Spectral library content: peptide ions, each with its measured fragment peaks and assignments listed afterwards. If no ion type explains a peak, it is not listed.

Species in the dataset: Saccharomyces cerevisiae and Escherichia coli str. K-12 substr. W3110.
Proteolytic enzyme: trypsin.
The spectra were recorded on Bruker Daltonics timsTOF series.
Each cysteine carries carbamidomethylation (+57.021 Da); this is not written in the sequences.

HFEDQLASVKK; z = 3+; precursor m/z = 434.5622
257.137 256 a2
275.207 818 y2
374.277 314 y3
396.164 682 b3-H2O
414.171 286 b3
461.311 508 y4
529.198 842 b4
532.345 948 y5
657.262 999 b5
770.336 279 b6
Match confidence: firm

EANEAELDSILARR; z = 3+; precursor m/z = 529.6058
297.120 82 b3-H2O
385.232 178 y3-NH3
498.314 348 y4-NH3
515.345 115 y4
536.811 406 y9++
636.845 292 y11++
685.362 94 y12-NH3++
698.430 282 y6-NH3
715.457 776 y6
729.388 143 y13++
813.457 281 y7-NH3
830.478 396 y7
926.545 95 y8-NH3
943.565 579 y8
1054.595 425 y9-H2O
1125.631 79 y10-H2O
1143.651 999 y10
1254.672 438 y11-H2O
1272.686 621 y11
1386.725 600 y12
1439.774 110 y13-H2O
Match confidence: firm

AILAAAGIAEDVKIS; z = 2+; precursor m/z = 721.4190
347.228 220 y3
415.182 294 int AEDV
511.322 298 b6
561.320 275 y5
690.371 388 y6
752.464 206 b9
761.400 829 y7
874.481 217 y8
913.501 249 y9-H2O
931.504 999 y9
1002.544 686 y10
1073.584 901 y11
1144.621 839 y12
1257.706 135 y13
Match confidence: firm